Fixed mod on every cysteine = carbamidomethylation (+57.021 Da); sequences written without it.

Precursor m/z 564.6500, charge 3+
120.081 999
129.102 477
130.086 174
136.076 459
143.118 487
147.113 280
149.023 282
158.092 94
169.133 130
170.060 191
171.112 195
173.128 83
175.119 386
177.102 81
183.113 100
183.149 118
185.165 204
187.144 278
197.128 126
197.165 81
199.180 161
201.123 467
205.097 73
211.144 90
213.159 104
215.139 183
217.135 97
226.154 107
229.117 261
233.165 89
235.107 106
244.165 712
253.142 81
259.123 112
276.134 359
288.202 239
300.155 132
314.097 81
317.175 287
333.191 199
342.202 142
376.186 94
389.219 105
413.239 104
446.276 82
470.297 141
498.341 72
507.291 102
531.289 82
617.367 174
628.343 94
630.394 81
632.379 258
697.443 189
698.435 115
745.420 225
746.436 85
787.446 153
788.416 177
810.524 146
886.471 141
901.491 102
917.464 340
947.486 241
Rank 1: KLLDFSQDIFQIPK
Chance of being right: 90%
Competing matches: none in contention
Chemical formula: C80H126N18O22 | Error: -0.7 ppm | Bonds covered: 6 of 13 | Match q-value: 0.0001 | Protein match: Fragile X related 1, frx1 (G4VBN1) | Location: 347-360 | Species: Schistosoma mansoni | Measured neutral mass: 1690.928 Da | Residues whose order the peaks leave open: K1-D4, S6-D8, F10-I12
Fragment assignments:
120.081 999 imm. F
129.102 477 y1-H2O
130.086 174 y1-NH3
136.076 459 none
143.118 487 none
147.113 280 y1
149.023 282 none
158.092 94 none
169.133 130 b3-H2O++
170.060 191 none
171.112 195 none
173.128 83 none
175.119 386 none
177.102 81 none
183.113 100 none
183.149 118 none
185.165 204 none
187.144 278 none
197.128 126 none
197.165 81 none
199.180 161 none
201.123 467 none
205.097 73 none
211.144 90 none
213.159 104 none
215.139 183 none
217.135 97 none
226.154 107 y2-H2O
229.117 261 none
233.165 89 none
235.107 106 none
244.165 712 y2
253.142 81 none
259.123 112 none
276.134 359 none
288.202 239 none
300.155 132 none
314.097 81 none
317.175 287 none
333.191 199 none
342.202 142 int. LLD
376.186 94 int. LDF
389.219 105 int. IFQ
413.239 104 none
446.276 82 none
470.297 141 b4
498.341 72 none
507.291 102 none
531.289 82 none
617.367 174 b5
628.343 94 none
630.394 81 none
632.379 258 y5
697.443 189 none
698.435 115 none
745.420 225 none
746.436 85 none
787.446 153 none
788.416 177 none
810.524 146 none
886.471 141 none
901.491 102 none
917.464 340 none
947.486 241 b8

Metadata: Biological source: Schistosoma mansoni. The sample: material: male head; time: adult, 45 days after mouse infection; sex: male. Proteins were proteolysed with trypsin.